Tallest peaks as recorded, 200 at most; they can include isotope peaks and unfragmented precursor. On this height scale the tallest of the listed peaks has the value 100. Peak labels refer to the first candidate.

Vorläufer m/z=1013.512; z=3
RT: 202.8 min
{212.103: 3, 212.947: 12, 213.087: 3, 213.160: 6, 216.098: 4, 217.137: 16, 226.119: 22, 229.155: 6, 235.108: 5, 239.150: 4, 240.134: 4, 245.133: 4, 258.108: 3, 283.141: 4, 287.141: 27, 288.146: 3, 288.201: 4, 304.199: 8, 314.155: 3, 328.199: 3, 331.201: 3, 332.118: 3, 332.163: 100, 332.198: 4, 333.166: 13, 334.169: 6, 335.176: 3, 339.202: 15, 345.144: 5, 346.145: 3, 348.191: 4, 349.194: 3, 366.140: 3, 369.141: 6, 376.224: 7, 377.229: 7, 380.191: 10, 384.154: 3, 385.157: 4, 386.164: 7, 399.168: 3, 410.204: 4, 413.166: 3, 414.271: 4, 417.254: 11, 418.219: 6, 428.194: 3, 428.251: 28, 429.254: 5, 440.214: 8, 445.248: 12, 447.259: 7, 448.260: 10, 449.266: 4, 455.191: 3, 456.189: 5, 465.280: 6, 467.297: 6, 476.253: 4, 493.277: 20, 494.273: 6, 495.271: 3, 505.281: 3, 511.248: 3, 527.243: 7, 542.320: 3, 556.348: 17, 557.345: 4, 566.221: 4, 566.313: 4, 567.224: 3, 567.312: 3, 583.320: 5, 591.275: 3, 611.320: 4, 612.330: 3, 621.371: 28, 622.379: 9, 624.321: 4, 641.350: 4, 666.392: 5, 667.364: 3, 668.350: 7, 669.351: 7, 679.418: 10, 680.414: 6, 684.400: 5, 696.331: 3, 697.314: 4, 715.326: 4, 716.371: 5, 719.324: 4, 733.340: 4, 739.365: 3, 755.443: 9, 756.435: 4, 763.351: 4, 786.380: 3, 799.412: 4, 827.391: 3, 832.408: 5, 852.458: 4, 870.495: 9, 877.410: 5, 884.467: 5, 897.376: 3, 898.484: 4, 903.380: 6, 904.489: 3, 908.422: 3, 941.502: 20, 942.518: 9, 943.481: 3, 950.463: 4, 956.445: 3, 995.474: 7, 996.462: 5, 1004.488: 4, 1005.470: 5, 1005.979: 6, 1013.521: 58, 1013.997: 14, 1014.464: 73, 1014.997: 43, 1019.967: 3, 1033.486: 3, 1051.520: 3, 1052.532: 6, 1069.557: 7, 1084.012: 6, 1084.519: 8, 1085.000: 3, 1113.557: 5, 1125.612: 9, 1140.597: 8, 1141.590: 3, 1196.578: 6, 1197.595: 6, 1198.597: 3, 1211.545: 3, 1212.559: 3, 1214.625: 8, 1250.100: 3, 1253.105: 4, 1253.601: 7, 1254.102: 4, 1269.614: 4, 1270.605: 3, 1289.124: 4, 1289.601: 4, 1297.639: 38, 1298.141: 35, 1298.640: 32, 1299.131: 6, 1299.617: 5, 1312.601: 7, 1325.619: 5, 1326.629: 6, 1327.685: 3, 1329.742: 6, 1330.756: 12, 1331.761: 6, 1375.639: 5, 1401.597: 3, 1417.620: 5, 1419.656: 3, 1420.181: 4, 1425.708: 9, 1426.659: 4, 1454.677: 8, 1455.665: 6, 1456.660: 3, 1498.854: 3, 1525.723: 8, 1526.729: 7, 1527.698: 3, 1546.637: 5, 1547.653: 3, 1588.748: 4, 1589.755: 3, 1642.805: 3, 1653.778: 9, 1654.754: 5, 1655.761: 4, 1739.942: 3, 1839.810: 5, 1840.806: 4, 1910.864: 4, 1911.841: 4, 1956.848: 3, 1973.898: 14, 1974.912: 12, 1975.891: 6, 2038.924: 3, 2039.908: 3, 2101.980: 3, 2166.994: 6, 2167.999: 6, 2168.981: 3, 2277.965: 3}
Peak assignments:
331.201	y3
428.251	y4
556.348	y5
684.400	y6
755.443	y7
884.467	y8
941.502	y9
1069.557	y10
1140.597	y11
1973.898	y18
2101.980	y19
1051.520	y19++
1297.639	y24++
332.163	b3
445.248	b4
667.364	y6-NH3
1052.532	y10-NH3
1956.848	y18-NH3
1289.124	y24-NH3++
314.155	b3-H2O
417.254	a4
258.108	internal GEA
283.141	internal GPQ
328.199	internal AQK
339.202	internal PQL
380.191	internal PGPQ
386.164	internal EAQG
413.166	internal PGEE
467.297	internal PQLK
493.277	internal PGPQL
621.371	internal PGPQLK
333.166	b3 iso1
334.169	b3 iso2
429.254	y4 iso1
622.379	internal PGPQLK iso1
1141.590	y11 iso1
1298.141	y24++ iso1
1298.640	y24++ iso2
1299.131	y24++ iso3
1974.912	y18 iso1
Best match: TVMIPGPQLKPGEEYEEAQGEAQKPQLA, fairly confident, 90%
Mods: none
Chemical formula: C133H212N34O45S
From protein: Large ribosomal subunit protein mL45 (MRPL45, U3BG91)
Organism: Callithrix jacchus
Precursor neutral mass: 3037.514 Da
Residues whose order the peaks leave open: T1-M3, P5-L9, P11-E17, Q26-A28

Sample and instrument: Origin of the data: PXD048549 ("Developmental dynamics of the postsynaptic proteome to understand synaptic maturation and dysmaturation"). Species in the dataset: Callithrix jacchus and Mus musculus. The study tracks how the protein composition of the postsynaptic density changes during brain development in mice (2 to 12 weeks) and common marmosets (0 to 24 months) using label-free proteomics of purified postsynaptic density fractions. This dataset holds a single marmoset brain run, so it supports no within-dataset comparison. Sample details: health: normal; time: adult; extract: postsynaptic density fraction. The proteins were cleaved with trypsin. Acquisition details: instrument Q Exactive HF-X, fragmentation HCD.